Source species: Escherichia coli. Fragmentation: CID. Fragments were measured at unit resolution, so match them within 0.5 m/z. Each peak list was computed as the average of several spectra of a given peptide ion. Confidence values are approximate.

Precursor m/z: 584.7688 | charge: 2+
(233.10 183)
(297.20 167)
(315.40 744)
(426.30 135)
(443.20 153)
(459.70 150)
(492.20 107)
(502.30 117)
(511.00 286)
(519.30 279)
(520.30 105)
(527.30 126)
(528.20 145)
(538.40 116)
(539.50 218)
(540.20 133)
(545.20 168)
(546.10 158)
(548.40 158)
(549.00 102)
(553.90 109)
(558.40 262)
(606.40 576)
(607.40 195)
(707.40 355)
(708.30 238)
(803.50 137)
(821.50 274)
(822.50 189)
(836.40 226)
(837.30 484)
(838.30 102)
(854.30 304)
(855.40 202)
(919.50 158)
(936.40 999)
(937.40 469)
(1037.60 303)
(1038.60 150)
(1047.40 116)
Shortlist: {"MTDNTYQPAK": 0.99}
Elemental formula: C49H77N13O18S; Bonds covered: 7 of 9; Species: Escherichia coli; Order not shown by the fragments: P8-K10
Assignments:
ion	m/z
b2	233.10
y3-H2O	297.20
y3	315.40
y4-NH3	426.30
y4	443.20
y9^2+	519.30
b5-H2O	545.20
y5	606.40
y5 13C	607.40
y6	707.40
y7-H2O	803.50
y7	821.50
b7-H2O	836.40
b7-NH3	837.30
b7-NH3 13C	838.30
b7	854.30
b7 13C	855.40
y8-NH3	919.50
y8	936.40
y8 13C	937.40
y9	1037.60
y9 13C	1038.60